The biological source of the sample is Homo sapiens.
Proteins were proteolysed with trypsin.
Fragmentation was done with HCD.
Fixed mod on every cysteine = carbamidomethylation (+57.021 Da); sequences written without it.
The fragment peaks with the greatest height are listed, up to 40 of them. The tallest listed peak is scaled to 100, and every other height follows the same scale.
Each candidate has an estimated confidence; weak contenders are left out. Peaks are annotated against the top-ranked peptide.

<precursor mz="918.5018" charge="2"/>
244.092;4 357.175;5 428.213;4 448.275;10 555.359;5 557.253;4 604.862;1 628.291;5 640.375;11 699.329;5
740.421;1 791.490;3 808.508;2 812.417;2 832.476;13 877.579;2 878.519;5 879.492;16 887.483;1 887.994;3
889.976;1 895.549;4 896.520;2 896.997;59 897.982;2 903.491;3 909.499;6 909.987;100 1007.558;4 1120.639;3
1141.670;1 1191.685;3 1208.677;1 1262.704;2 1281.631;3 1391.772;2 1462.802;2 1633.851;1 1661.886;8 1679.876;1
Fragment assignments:
precursor-NH3 2+ 909.99
y16 2+ 832.48
y12 2+ 640.38
y8 2+ 448.28
b16 1661.89
precursor-H2O 2+ 909.50
b7 699.33
y8-NH3 878.52
y5 555.36
b3 357.18
b6 628.29
y8 895.55
b4 428.21
y9-NH3 1007.56
b2 244.09
b5 557.25
y7-NH3 791.49
y10-NH3 1120.64
y11-NH3 1191.69
b12 1281.63
y12-NH3 1262.70
y7 808.51
y13-NH3 1391.77
b8 812.42
y14-NH3 1462.80
y11 2+ 604.86
y14 2+ 740.42
Proposed peptide: (carb)-EALAEAALESPRPALVR
Probability correct: 0.99
Runners-up: none found
Modified residues: carbamylation on the N-terminus | Elemental formula: C79H134N24O26 | Theoretical neutral mass: 1834.9901 Da | Error: -0.6 ppm | Matched intensity: 70% | Backbone bonds with an ion: 12 of 16 | Taxon: Homo sapiens | Order not fixed by the main ion series: P11-R12, P13-V16